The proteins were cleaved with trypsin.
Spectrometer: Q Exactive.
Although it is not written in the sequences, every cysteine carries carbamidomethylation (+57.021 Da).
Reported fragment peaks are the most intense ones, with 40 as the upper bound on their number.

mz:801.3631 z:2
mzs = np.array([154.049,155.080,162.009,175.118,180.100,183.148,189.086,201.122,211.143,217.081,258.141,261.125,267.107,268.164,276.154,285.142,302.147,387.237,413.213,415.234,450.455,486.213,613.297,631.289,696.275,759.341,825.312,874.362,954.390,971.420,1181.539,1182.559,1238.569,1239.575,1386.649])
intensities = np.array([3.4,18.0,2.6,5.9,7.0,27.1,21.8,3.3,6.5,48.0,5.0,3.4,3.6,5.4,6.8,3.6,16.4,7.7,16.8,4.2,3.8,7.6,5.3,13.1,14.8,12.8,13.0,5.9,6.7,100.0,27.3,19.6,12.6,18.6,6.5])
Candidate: SEFGPLPDQSMHEK (0.99)
Modifications: none; Chemical formula: C69H104N18O24S; Monoisotopic mass: 1600.7192 Da; Matched intensity: 84%; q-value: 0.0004
Explained peaks: 155.080 (int GP) | 183.148 (int PL-CO) | 189.086 (a2) | 211.143 (int PL) | 217.081 (b2) | 258.141 (y2-H2O) | 267.107 (int HE) | 268.164 (int GPL) | 276.154 (y2) | 302.147 (int FGP) | 413.213 (y3) | 415.234 (int FGPL) | 486.213 (y8^2) | 613.297 (b6-H2O) | 631.289 (y5) | 696.275 (int PDQSMH) | 759.341 (y6) | 874.362 (y7) | 954.390 (y8-NH3) | 971.420 (y8) | 1181.539 (y10) | 1238.569 (y11) | 1239.575 (y11 isotope)